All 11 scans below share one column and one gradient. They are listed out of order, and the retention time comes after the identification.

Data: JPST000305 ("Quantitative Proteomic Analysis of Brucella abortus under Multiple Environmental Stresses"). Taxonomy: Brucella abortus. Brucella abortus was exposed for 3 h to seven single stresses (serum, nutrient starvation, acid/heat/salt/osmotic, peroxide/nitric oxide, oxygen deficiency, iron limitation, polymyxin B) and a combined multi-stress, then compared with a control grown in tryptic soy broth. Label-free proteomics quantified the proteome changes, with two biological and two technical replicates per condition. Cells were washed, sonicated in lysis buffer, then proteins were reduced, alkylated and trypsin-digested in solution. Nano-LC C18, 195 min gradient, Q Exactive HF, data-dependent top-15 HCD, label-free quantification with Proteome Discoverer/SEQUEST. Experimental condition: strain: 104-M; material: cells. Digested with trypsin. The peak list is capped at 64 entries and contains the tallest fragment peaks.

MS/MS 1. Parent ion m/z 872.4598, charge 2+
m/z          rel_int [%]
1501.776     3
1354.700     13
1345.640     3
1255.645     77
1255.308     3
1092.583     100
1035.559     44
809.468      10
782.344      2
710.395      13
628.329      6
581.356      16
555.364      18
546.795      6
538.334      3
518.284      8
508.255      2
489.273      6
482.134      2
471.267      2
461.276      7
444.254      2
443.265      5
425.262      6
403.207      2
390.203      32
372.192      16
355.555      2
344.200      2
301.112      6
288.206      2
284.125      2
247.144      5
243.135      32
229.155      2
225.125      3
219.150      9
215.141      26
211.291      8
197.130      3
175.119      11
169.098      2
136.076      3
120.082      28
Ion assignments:
| m/z | ion |
|---|---|
| 175.119 | y1 |
| 288.206 | y2 |
| 425.262 | y3 |
| 581.356 | y5 |
| 710.395 | y6 |
| 809.468 | y7 |
| 1035.559 | y9 |
| 518.284 | y9(2+) |
| 1092.583 | y10 |
| 546.795 | y10(2+) |
| 1255.645 | y11 |
| 628.329 | y11(2+) |
| 1501.776 | y13 |
| 243.135 | b2 |
| 390.203 | b3 |
| 489.273 | b4 |
| 225.125 | b2-H2O |
| 372.192 | b3-H2O |
| 215.141 | a2 |
| 461.276 | a4 |
| 219.150 | internal FV-CO |
| 247.144 | internal FV |
| 284.125 | internal GPE |
| 120.082 | immonium F |
| 136.076 | immonium Y |
Likeliest peptide: EIFVYGPEVEGVHLR
How sure: near certain
Retention time: 56.6 min

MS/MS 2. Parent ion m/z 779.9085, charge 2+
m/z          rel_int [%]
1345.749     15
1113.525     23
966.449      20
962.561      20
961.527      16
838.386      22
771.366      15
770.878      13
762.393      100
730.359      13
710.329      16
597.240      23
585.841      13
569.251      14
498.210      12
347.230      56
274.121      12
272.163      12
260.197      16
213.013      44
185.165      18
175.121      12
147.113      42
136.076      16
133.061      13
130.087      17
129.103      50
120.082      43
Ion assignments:
| m/z | ion |
|---|---|
| 147.113 | y1 |
| 260.197 | y2 |
| 347.230 | y3 |
| 962.561 | y8 |
| 585.841 | y10(2+) |
| 274.121 | b2 |
| 597.240 | b5 |
| 710.329 | b6 |
| 838.386 | b7 |
| 966.449 | b8 |
| 1113.525 | b9 |
| 129.103 | y1-H2O |
| 130.087 | y1-NH3 |
| 569.251 | a5 |
| 120.082 | immonium F |
Likeliest peptide: LC[+57.0215]DHALQQFVSLK
How sure: near certain
Retention time: 53.2 min

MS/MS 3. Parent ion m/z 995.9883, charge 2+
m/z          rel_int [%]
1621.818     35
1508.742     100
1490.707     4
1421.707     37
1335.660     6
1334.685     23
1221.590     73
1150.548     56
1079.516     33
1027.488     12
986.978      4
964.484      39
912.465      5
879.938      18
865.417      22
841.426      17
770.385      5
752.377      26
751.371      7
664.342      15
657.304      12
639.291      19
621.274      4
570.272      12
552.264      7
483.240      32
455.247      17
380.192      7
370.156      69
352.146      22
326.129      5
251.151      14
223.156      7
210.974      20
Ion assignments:
| m/z | ion |
|---|---|
| 664.342 | y6 |
| 751.371 | y7 |
| 865.417 | y8 |
| 964.484 | y9 |
| 1079.516 | y10 |
| 1150.548 | y11 |
| 1221.590 | y12 |
| 1334.685 | y13 |
| 1421.707 | y14 |
| 1508.742 | y15 |
| 1621.818 | y16 |
| 879.938 | y17(2+) |
| 370.156 | b3 |
| 483.240 | b4 |
| 570.272 | b5 |
| 657.304 | b6 |
| 770.385 | b7 |
| 841.426 | b8 |
| 912.465 | b9 |
| 1027.488 | b10 |
| 1490.707 | y15-H2O |
| 352.146 | b3-H2O |
| 552.264 | b5-H2O |
| 639.291 | b6-H2O |
| 752.377 | b7-H2O |
| 455.247 | a4 |
| 986.978 | prec-H2O(2+) |
| 223.156 | internal HL-CO |
| 251.151 | internal HL |
Likeliest peptide: MTHLSSLAADVNSPSAYAR
How sure: near certain
Retention time: 45.8 min

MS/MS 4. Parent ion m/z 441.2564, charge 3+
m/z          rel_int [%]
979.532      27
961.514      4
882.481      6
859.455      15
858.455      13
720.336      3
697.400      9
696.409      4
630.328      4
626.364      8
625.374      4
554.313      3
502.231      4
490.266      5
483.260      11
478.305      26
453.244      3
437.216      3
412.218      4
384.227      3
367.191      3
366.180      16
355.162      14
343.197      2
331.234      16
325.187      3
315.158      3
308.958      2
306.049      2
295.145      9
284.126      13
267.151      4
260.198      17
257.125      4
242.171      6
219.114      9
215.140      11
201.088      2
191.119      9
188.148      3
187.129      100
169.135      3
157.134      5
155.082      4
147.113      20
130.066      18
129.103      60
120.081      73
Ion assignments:
| m/z | ion |
|---|---|
| 147.113 | y1 |
| 260.198 | y2 |
| 331.234 | y3 |
| 478.305 | y4 |
| 625.374 | y5 |
| 696.409 | y6 |
| 882.481 | y8 |
| 979.532 | y9 |
| 490.266 | y9(2+) |
| 554.313 | y10(2+) |
| 215.140 | b2 |
| 697.400 | b7 |
| 129.103 | y1-H2O |
| 961.514 | y9-H2O |
| 284.126 | internal PGE |
| 355.162 | internal PGEA |
| 366.180 | internal AFF |
| 412.218 | internal KPGE |
| 502.231 | internal PGEAF |
| 120.081 | immonium F |
Likeliest peptide: TLKPGEAFFAIK
How sure: near certain
Retention time: 51.9 min

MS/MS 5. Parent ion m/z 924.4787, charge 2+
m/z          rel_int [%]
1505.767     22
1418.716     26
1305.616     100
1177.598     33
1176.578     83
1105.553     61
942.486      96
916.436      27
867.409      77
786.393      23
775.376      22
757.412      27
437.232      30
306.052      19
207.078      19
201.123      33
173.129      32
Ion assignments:
| m/z | ion |
|---|---|
| 757.412 | y6 |
| 942.486 | y8 |
| 1105.553 | y9 |
| 1176.578 | y10 |
| 1305.616 | y11 |
| 1418.716 | y12 |
| 1505.767 | y13 |
| 201.123 | b2 |
| 173.129 | a2 |
Likeliest peptide: TVAASIEAYGQGFQLHR
How sure: near certain
Retention time: 55.9 min

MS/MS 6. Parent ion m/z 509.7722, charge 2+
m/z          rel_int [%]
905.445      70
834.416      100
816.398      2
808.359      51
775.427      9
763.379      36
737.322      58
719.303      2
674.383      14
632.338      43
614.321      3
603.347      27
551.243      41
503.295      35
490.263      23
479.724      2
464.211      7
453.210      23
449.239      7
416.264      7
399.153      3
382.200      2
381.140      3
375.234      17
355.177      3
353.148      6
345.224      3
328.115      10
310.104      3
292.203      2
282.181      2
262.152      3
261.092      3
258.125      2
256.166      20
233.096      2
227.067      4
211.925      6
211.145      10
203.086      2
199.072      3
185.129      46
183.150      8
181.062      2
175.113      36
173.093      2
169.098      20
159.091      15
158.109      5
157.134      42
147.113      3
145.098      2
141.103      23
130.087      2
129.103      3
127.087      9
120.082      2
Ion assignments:
| m/z | ion |
|---|---|
| 345.224 | y3 |
| 416.264 | y4 |
| 503.295 | y5 |
| 632.338 | y6 |
| 763.379 | y7 |
| 834.416 | y8 |
| 905.445 | y9 |
| 185.129 | b2 |
| 256.166 | b3 |
| 614.321 | y6-H2O |
| 816.398 | y8-H2O |
| 157.134 | a2 |
| 203.086 | internal AM |
| 233.096 | internal ME-CO |
| 261.092 | internal ME |
Likeliest peptide: IAAMESAGIR
How sure: near certain
Another precursor seems to contribute: IPAWSSSDR, charge 2, m/z 509.75; its peaks: b2 211.145, b3 282.181, y4 464.211, y5 551.243, y6 737.322, y7 808.359
Retention time: 33.4 min

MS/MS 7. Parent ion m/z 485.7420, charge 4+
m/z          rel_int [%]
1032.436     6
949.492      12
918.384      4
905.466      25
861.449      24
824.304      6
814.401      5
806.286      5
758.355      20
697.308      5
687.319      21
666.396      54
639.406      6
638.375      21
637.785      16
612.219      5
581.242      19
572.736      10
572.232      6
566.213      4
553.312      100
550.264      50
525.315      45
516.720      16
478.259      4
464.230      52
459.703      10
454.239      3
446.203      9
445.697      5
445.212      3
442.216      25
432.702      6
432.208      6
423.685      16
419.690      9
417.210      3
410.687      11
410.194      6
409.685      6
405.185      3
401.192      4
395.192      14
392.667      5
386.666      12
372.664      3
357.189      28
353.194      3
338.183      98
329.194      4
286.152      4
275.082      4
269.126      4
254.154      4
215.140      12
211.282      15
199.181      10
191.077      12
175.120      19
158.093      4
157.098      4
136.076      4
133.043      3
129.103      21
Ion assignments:
| m/z | ion |
|---|---|
| 175.120 | y1 |
| 338.183 | y2 |
| 550.264 | y4 |
| 687.319 | y5 |
| 758.355 | y6 |
| 918.384 | y7 |
| 459.703 | y7(2+) |
| 1032.436 | y8 |
| 516.720 | y8(2+) |
| 581.242 | y9(2+) |
| 637.785 | y10(2+) |
| 286.152 | b2 |
| 357.189 | b3 |
| 454.239 | b4 |
| 553.312 | b5 |
| 666.396 | b6 |
| 158.093 | y1-NH3 |
| 572.232 | y9-H2O(2+) |
| 269.126 | b2-NH3 |
| 329.194 | a3 |
| 525.315 | a5 |
| 275.082 | internal NC[+57.0215] |
| 133.043 | immonium C(cam) |
| 136.076 | immonium Y |
Likeliest peptide: ERAPVIIENC[+57.0215]AHPDYR
How sure: near certain
Retention time: 33.8 min

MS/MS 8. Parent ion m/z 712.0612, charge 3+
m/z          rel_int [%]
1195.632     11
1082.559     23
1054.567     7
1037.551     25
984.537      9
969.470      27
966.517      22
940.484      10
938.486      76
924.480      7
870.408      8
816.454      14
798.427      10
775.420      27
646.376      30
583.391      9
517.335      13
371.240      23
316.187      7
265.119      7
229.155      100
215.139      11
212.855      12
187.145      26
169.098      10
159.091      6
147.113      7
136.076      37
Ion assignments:
| m/z | ion |
|---|---|
| 147.113 | y1 |
| 187.145 | y3(2+) |
| 517.335 | y5 |
| 646.376 | y6 |
| 775.420 | y7 |
| 938.486 | y8 |
| 1037.551 | y9 |
| 215.139 | b2 |
| 316.187 | b3 |
| 816.454 | b8 |
| 984.537 | b10 |
| 966.517 | b10-H2O |
| 169.098 | internal AP |
| 136.076 | immonium Y |
Likeliest peptide: TLTLQSTAPALVYEEGSLIK
How sure: near certain
Retention time: 68.4 min

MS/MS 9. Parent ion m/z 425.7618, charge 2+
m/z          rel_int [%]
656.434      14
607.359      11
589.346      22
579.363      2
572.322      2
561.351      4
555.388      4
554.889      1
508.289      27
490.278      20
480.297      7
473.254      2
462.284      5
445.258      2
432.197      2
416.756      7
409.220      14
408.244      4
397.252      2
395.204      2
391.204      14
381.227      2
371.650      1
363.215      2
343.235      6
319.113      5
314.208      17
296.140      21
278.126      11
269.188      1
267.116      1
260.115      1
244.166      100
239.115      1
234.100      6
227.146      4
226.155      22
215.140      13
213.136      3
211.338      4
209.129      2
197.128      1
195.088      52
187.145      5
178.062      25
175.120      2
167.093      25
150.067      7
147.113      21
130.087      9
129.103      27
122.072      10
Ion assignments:
| m/z | ion |
|---|---|
| 147.113 | y1 |
| 244.166 | y2 |
| 343.235 | y3 |
| 555.388 | y5 |
| 656.434 | y6 |
| 397.252 | y7(2+) |
| 195.088 | b2 |
| 409.220 | b4 |
| 508.289 | b5 |
| 607.359 | b6 |
| 129.103 | y1-H2O |
| 130.087 | y1-NH3 |
| 226.155 | y2-H2O |
| 278.126 | b3-H2O |
| 490.278 | b5-H2O |
| 589.346 | b6-H2O |
| 167.093 | a2 |
| 381.227 | a4 |
| 480.297 | a5 |
| 579.363 | a6 |
| 416.756 | prec-H2O(2+) |
| 187.145 | internal TL-CO |
| 197.128 | internal VP |
| 215.140 | internal TL |
| 239.115 | internal HT |
| 314.208 | internal TLV |
Likeliest peptide: GHTLVVPK
How sure: near certain
Retention time: 20.3 min

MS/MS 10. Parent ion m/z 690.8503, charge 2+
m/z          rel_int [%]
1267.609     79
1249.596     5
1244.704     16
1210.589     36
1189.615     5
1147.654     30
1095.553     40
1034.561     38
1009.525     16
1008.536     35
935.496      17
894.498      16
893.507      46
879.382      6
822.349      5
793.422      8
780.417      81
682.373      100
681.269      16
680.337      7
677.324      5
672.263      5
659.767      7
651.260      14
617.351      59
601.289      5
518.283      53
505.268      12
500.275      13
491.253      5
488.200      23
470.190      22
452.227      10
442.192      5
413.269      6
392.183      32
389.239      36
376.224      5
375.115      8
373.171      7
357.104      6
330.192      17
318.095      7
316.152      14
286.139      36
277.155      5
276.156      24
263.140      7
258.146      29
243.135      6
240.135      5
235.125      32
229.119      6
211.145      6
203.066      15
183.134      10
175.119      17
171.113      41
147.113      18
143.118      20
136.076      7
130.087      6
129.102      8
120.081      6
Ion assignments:
| m/z | ion |
|---|---|
| 147.113 | y1 |
| 276.156 | y2 |
| 389.239 | y3 |
| 518.283 | y4 |
| 617.351 | y5 |
| 780.417 | y6 |
| 893.507 | y7 |
| 1008.536 | y8 |
| 1095.553 | y9 |
| 1210.589 | y10 |
| 1267.609 | y11 |
| 171.113 | b2 |
| 286.139 | b3 |
| 373.171 | b4 |
| 488.200 | b5 |
| 601.289 | b6 |
| 129.102 | y1-H2O |
| 130.087 | y1-NH3 |
| 500.275 | y4-H2O |
| 1249.596 | y11-H2O |
| 470.190 | b5-H2O |
| 143.118 | a2 |
| 258.146 | a3 |
| 203.066 | internal DS |
| 229.119 | internal DL |
| 243.135 | internal EI |
| 263.140 | internal YV |
| 277.155 | internal LY |
| 316.152 | internal SDL |
| 318.095 | internal DSD |
| 375.115 | internal GDSD |
| 376.224 | internal LYV |
| 392.183 | internal DLY |
| 491.253 | internal DLYV |
| 505.268 | internal LYVE |
| 136.076 | immonium Y |
Likeliest peptide: LGDSDLYVEIEK
How sure: near certain
Another precursor seems to contribute: HPLVAAIVGAYDR, charge 2, m/z 691.38; its peaks: y1 175.119, y6 680.337, y7 793.422, y9 935.496, y10 1034.561, y11 1147.654, y12 1244.704
Retention time: 51.4 min

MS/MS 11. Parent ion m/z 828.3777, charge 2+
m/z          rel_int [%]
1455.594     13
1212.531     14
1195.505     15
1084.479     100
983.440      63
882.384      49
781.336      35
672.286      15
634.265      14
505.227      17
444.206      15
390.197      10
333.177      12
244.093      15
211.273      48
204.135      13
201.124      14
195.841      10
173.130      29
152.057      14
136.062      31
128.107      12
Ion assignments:
| m/z | ion |
|---|---|
| 204.135 | y2 |
| 390.197 | y4 |
| 505.227 | y5 |
| 634.265 | y6 |
| 781.336 | y7 |
| 882.384 | y8 |
| 983.440 | y9 |
| 1084.479 | y10 |
| 1212.531 | y11 |
| 201.124 | b2 |
| 444.206 | b4 |
| 1195.505 | y11-NH3 |
| 173.130 | a2 |
| 244.093 | internal DQ |
Likeliest peptide: VTDQQTTTFEDADGK
How sure: near certain
Retention time: 27.7 min